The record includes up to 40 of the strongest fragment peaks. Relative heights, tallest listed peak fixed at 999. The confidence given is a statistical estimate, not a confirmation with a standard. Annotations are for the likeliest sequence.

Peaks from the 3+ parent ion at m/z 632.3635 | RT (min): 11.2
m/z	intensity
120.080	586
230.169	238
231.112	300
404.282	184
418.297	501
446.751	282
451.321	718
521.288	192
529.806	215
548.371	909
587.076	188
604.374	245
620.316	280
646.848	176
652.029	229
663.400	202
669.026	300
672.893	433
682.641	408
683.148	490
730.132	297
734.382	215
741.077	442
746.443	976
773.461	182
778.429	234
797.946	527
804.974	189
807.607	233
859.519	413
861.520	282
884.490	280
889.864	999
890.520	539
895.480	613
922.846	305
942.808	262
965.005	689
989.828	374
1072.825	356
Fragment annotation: 120.080 imm(F), 418.297 b1, 451.321 y1, 548.371 y2, 663.400 y3, 746.443 b4, 859.519 b5
Best match: (tmtpro)-LVDNIFPEDPK(tmtpro) (near certain, 99%)
Chemical formula: C75[13C]14H141N15[15N]4O25
Precursor mass error: -0.5 ppm
Share of listed intensity explained: 28%
Bond coverage: 6 of 10
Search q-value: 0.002
Source protein: Protein EFR3 homolog A (EFR3A, Q14156)
Protein's organism: Homo sapiens
Measured neutral mass: 1894.069 Da

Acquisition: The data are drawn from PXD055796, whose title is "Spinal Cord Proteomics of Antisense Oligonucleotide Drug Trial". Organism of origin: Homo sapiens. Sample details: run type: fraction series; material: spinal cord tissue; extract: high-pH reversed-phase peptide fraction; fraction: 86. The protease used was trypsin. For these measurements the instrument was Orbitrap Astral and fragmentation was done by HCD.